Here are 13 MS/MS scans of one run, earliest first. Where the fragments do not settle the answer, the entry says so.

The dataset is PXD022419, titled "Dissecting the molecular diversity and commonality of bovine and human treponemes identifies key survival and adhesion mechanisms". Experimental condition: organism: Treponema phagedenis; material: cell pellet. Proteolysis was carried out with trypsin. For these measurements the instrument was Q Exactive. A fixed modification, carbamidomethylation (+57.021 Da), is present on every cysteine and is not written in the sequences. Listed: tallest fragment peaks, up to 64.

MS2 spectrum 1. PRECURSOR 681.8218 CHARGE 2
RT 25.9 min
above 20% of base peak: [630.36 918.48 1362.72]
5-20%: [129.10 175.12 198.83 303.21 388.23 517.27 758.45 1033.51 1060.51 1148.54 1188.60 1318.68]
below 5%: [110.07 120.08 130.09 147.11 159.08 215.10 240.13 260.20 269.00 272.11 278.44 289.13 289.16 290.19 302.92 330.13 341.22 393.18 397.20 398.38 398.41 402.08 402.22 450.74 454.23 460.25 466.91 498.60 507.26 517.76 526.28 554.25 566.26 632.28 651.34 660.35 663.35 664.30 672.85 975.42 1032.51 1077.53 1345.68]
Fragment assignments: y1 = 175.12, y2 = 289.16, y3 = 388.23, y4 = 517.27, y5 = 630.36, y6 = 758.45, y7 = 918.48, y8 = 1033.51, y9 = 1148.54, y10++ = 632.28, b2 = 215.10, b3 = 330.13, y7-H2O++ = 450.74, y9-NH3++ = 566.26, internal CKL = 402.22
Peptide: VDDN[Deamidated]CKLEVNR [0.99]
Molecular formula: C54H91N17O22S; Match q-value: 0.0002; From protein: Sec translocon accessory complex subunit YajC (yajC, A0A0B7GY68)

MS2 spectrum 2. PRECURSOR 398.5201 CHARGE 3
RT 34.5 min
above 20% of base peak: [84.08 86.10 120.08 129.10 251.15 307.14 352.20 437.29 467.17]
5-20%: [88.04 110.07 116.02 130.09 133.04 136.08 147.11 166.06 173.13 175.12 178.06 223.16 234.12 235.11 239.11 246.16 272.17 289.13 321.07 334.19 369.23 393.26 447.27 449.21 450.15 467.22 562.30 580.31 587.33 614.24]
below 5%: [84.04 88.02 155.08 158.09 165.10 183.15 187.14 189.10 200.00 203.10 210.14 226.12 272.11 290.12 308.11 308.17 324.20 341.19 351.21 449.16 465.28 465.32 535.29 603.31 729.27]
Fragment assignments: y1 = 147.11, y2 = 307.14, y3 = 467.17, y4 = 614.24, y5 = 729.27, b2 = 251.15, b3 = 352.20, b4 = 465.28, b5 = 580.31, y1-H2O = 129.10, y1-NH3 = 130.09, y2-H2O = 289.13, y2-NH3 = 290.12, y3-H2O = 449.16, y3-NH3 = 450.15, b3-H2O = 334.19, b4-H2O = 447.27, b5-H2O = 562.30, a2 = 223.16, a3 = 324.20, a4 = 437.29, internal HT = 239.11, internal FC = 308.11, internal CC = 321.07, internal HTID = 467.22, imm K-NH3 = 84.08, imm L/I = 86.10, imm D = 88.04, imm H = 110.07, imm F = 120.08, imm C(cam) = 133.04
Peptide: LHTIDFCCK [0.99]
Molecular formula: C51H80N14O15S2; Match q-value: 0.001; From protein: Flavodoxin (FUT82_06030, A0A0B7GVF8); Specificity: one end was not made by the enzyme

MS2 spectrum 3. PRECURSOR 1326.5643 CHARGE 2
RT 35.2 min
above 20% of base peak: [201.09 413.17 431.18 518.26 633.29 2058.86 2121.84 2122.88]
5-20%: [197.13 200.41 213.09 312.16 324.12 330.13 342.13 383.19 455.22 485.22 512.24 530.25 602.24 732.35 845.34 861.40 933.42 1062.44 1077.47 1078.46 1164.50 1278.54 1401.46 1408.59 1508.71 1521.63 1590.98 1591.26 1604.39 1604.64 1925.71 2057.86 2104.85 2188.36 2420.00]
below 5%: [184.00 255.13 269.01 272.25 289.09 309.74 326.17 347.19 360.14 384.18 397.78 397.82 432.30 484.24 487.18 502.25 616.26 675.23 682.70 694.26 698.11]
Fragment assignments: y3 = 347.19, y5 = 518.26, y6 = 633.29, y7 = 732.35, y8 = 861.40, y10 = 1077.47, y11 = 1164.50, y12 = 1278.54, y14 = 1521.63, y19 = 2122.88, b2 = 201.09, b3 = 330.13, b4 = 431.18, b5 = 530.25, y6-NH3 = 616.26, y19-H2O = 2104.85, b4-H2O = 413.17, b5-H2O = 512.24, a5 = 502.25, internal VP = 197.13, internal PVE = 326.17, internal EET-H2O = 342.13, internal EET = 360.14, internal PVEE = 455.22
Peptide: AEETVPVEEM[Oxidation]NENSSEEVN[Deamidated]GNAEK [0.98]
Molecular formula: C105H166N28O50S; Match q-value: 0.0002

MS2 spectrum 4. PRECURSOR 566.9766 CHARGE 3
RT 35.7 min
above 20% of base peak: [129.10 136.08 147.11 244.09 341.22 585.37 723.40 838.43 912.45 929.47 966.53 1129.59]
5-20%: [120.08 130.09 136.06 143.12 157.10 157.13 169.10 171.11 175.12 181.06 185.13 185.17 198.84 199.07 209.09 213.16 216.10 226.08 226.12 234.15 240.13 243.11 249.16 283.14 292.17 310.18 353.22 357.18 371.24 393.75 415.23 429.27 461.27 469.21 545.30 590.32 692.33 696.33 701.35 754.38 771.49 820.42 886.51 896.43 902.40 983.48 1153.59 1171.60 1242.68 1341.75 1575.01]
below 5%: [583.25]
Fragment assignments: y1 = 147.11, y2 = 310.18, y6 = 723.40, y7 = 838.43, y8 = 966.53, y9 = 1129.59, y10 = 1242.68, y11 = 1341.75, b2 = 244.09, b3 = 357.18, y1-H2O = 129.10, y1-NH3 = 130.09, y2-H2O = 292.17, y7-H2O = 820.42, b2-H2O = 226.08, a2 = 216.10, imm Y = 136.08
Peptide: NELVLYKDGKEVYK with an M+1 precursor [0.99]
Molecular formula: C78H124N18O24; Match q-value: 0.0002

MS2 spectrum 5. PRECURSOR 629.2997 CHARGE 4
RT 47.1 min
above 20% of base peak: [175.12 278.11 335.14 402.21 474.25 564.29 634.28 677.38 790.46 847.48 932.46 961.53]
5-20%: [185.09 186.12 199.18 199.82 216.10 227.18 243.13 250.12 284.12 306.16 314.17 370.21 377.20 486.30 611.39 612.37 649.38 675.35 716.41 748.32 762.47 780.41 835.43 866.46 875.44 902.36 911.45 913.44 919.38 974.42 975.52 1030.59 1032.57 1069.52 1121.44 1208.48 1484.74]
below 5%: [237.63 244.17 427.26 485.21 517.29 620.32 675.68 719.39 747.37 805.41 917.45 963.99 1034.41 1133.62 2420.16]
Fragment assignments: y1 = 175.12, y2 = 306.16, y3 = 377.20, y4 = 474.25, y4++ = 237.63, y5 = 634.28, y6 = 748.32, y8 = 919.38, y9 = 1034.41, y10 = 1121.44, y11 = 1208.48, b4 = 564.29, b5 = 677.38, b6 = 790.46, b7 = 847.48, b8 = 961.53, b9 = 1032.57, b10 = 1133.62, y8-NH3 = 902.36, a5 = 649.38, a6 = 762.47, internal II-CO = 199.18, internal II = 227.18
Peptide: RPYFIIGNATTASSDGNNCPAMR with an M+1 precursor [0.99]
Molecular formula: C105H165N33O35S2; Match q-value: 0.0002; From protein: Lipoprotein (FUT82_13940, A0A0B7GWM5)

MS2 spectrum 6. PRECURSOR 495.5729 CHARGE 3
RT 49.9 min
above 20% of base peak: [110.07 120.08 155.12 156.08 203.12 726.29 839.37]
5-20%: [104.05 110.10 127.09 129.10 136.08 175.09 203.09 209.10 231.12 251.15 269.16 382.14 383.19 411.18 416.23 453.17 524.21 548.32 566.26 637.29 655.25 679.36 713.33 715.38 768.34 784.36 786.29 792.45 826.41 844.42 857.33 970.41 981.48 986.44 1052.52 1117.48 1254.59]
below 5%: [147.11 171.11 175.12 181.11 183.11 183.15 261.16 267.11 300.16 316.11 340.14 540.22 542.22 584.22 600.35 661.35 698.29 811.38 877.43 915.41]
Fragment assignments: y1 = 156.08, y2 = 269.16, y3 = 416.23, y5 = 600.35, y6 = 715.38, y7 = 844.42, y8 = 981.48, y9 = 1052.52, y11 = 1254.59, b2 = 231.12, y2-H2O = 251.15, y7-H2O = 826.41, a2 = 203.12, internal MA-CO = 175.09, internal AH-CO = 181.11, internal MA = 203.09, internal AH = 209.10, internal IF = 261.16, internal HE = 267.11, internal DAI = 300.16, internal EDA = 316.11, internal MAH = 340.14, internal HED = 382.14, internal AMAH = 411.18, internal AHED = 453.17, imm M = 104.05, imm H = 110.07, imm F = 120.08
Peptide: VMAMAHEDAIFLH [0.99]
Molecular formula: C66H101N17O18S2; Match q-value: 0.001; From protein: Ornithine carbamoyltransferase (argI, A0A0B7GUI7); Specificity: one end was not made by the enzyme

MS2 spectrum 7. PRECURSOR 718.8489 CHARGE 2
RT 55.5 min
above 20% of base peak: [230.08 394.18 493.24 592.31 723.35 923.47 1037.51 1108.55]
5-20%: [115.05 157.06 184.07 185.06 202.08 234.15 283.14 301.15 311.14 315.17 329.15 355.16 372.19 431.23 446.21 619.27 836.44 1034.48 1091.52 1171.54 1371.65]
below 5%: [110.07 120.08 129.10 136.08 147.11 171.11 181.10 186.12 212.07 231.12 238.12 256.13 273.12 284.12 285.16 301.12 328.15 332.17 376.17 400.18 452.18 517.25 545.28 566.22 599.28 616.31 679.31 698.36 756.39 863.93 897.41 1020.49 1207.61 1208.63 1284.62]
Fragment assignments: y1 = 147.11, y2 = 234.15, y3 = 394.18, y4 = 493.24, y5 = 592.31, y6 = 723.35, y7 = 836.44, y8 = 923.47, y9 = 1037.51, y10 = 1108.55, b2 = 230.08, b3 = 329.15, b4 = 400.18, y1-H2O = 129.10, y3-H2O = 376.17, y9-NH3 = 1020.49, y10-NH3 = 1091.52, b2-H2O = 212.07, b3-H2O = 311.14, a2 = 202.08, a3 = 301.15, a4 = 372.19, internal VA = 171.11, internal MV = 231.12, internal ANS = 273.12, internal VAN = 285.16, internal NSL = 315.17, internal SLM = 332.17, internal SLMV = 431.23, internal NSLM = 446.21
Peptide: NN[Deamidated]VANSLMVVCSK [0.60] or N[Deamidated]NVANSLMVVCSK [0.35]
From protein: Ornithine carbamoyltransferase (argI, A0A0B7GUI7)

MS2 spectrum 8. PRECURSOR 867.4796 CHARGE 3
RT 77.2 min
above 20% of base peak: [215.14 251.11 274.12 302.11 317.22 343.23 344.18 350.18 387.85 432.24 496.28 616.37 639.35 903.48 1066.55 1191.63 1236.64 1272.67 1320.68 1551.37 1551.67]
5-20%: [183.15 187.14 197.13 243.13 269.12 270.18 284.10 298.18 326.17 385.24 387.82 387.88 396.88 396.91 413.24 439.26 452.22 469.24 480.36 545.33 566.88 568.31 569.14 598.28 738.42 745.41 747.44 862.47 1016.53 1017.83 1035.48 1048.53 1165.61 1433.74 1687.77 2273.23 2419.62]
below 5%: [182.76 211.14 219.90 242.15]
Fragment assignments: y3 = 317.22, y4 = 432.24, y5 = 545.33, y6 = 616.37, y7 = 745.41, y9 = 903.48, y10 = 1066.55, y11 = 1165.61, y12 = 1236.64, b2 = 243.13, b3 = 344.18, y10-H2O = 1048.53, b3-H2O = 326.17, b4-H2O = 439.26, b5-H2O = 496.28, a2 = 215.14, internal GIV = 270.18, internal PLS = 298.18, internal ITIG = 385.24, internal PLSGN = 469.24, internal PLSGNV = 568.31
Peptide: EITIGIVAPLSGNVAVYGTEALN[Deamidated]GIK [0.90]
Molecular formula: C117H194N28O38; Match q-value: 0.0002

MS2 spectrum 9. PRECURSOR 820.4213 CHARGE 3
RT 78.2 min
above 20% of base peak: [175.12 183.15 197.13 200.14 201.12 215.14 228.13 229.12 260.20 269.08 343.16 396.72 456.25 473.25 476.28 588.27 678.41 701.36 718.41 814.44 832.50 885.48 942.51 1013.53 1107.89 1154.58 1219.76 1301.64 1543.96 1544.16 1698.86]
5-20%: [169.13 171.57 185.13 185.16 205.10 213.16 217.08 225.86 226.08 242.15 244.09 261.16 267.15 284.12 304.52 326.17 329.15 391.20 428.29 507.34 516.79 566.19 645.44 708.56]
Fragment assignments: y1 = 175.12, y4 = 473.25, y5 = 588.27, y6 = 701.36, y7 = 814.44, y8 = 885.48, b2 = 228.13, b3 = 343.16, b4 = 456.25, y11-CH4SO = 1154.58, y12-CH4SO = 1301.64, a2 = 200.14, internal PGE = 284.12
Peptide: NLDILQPGEIFGEM[Oxidation]AILDNSPR with an M+1 precursor [0.90]
Molecular formula: C107H172N28O36S; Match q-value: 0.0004

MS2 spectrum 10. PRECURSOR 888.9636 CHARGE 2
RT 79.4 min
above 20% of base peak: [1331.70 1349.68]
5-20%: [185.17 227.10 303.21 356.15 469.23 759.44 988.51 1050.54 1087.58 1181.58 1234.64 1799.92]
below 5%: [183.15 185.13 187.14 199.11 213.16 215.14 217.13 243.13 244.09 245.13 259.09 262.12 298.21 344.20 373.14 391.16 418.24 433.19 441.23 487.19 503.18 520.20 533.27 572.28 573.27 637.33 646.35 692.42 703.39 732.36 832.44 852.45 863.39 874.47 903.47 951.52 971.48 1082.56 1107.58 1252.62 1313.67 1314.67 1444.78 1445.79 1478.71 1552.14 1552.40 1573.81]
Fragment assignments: y6 = 703.39, y7 = 832.44, y8 = 903.47, y9 = 1050.54, y10 = 1181.58, y11 = 1252.62, y12 = 1349.68, y13 = 1478.71, b2 = 185.13, b3 = 298.21
Peptide: IALEPAMFAEMVQAVR with an M+1 precursor [0.99]
Molecular formula: C79H130N20O22S2; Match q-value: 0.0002; From protein: SAF domain protein (FUT82_11785, A0A0B7H211)

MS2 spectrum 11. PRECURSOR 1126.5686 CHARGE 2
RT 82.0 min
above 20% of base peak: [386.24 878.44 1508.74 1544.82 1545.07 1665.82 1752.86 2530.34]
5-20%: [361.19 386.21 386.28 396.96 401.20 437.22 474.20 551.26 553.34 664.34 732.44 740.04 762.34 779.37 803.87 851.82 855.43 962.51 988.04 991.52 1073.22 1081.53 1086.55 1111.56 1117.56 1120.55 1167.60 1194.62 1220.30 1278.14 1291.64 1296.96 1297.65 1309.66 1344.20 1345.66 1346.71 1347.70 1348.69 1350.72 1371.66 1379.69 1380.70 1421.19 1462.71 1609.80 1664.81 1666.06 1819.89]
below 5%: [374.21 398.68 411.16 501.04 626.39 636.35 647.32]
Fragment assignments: y3 = 361.19, y9 = 1081.53, y10 = 1194.62, y11 = 1309.66, y12 = 1380.70, y15 = 1665.82, y16 = 1752.86, b4 = 401.20, b14 = 1371.66, y11-H2O = 1291.64, precursor-H2O++ = 1117.56
Peptide: ITDAVSGVEAN[Deamidated]LAEIMYLDAR [0.85] or ITDAVSGVEANLAEIMYLDAR with an M+1 precursor [0.05]
Molecular formula: C97H158N24O35S; From protein: ABC transporter ATP-binding protein (FUT82_03055, A0A0B7GZ12)

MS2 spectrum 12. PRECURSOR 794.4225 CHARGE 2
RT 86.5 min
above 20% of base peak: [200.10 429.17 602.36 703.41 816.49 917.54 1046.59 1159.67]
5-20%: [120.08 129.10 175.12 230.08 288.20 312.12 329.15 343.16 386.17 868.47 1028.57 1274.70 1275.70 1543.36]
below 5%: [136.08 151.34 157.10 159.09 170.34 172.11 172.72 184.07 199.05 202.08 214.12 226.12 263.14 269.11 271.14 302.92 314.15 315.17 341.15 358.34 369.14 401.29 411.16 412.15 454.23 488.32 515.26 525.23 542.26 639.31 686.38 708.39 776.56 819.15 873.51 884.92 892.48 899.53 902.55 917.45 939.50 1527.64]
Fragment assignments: y1 = 175.12, y2 = 288.20, y3 = 401.29, y4 = 488.32, y5 = 602.36, y6 = 703.41, y7 = 816.49, y8 = 917.54, y9 = 1046.59, y10 = 1159.67, y11 = 1274.70, b2 = 200.10, b3 = 314.15, b4 = 429.17, b5 = 542.26, y6-NH3 = 686.38, y8-H2O = 899.53, y9-H2O = 1028.57, b4-H2O = 411.16, b4-NH3 = 412.15, b5-NH3 = 525.23, a2 = 172.11, internal NS-H2O = 184.07, internal NS = 202.08, internal VN = 214.12, internal ND = 230.08, internal NSL = 315.17, internal VND = 329.15, internal NDL = 343.16
Peptide: [Carbamyl]-GVNDLETLTNSLLR [0.80]

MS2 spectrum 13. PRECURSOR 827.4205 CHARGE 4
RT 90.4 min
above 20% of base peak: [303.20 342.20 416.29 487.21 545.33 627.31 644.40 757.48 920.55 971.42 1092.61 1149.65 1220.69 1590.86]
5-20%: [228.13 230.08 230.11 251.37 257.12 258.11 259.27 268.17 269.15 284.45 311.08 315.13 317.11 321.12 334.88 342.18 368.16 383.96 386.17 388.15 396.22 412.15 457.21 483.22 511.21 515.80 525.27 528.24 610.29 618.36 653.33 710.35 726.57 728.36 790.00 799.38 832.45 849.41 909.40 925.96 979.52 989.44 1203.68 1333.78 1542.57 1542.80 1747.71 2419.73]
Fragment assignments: y3 = 303.20, y4 = 416.29, y5 = 545.33, y6 = 644.40, y7 = 757.48, y8 = 920.55, y10 = 1149.65, y11 = 1220.69, y12 = 1333.78, y15 = 1590.86, b6 = 528.24, b7 = 627.31, b8 = 728.36, b10 = 989.44, y9-H2O++ = 515.80, b6-NH3 = 511.21, b7-NH3 = 610.29, b8-H2O = 710.35, b10-H2O = 971.42, internal VQ = 228.13, internal DN = 230.08, internal TQ = 230.11, internal QGA = 257.12, internal GAE = 258.11, internal SDN = 317.11, internal NVQ = 342.18, internal LVE = 342.20, internal QGAE = 386.17, internal ASDN = 388.15, internal DNVQ = 457.21
Peptide: AVN[Deamidated]GANVTCTIASDNVQGAELATQYLVELVGK [0.75] or AVNGAN[Deamidated]VTCTIASDNVQGAELATQYLVELVGK [0.10]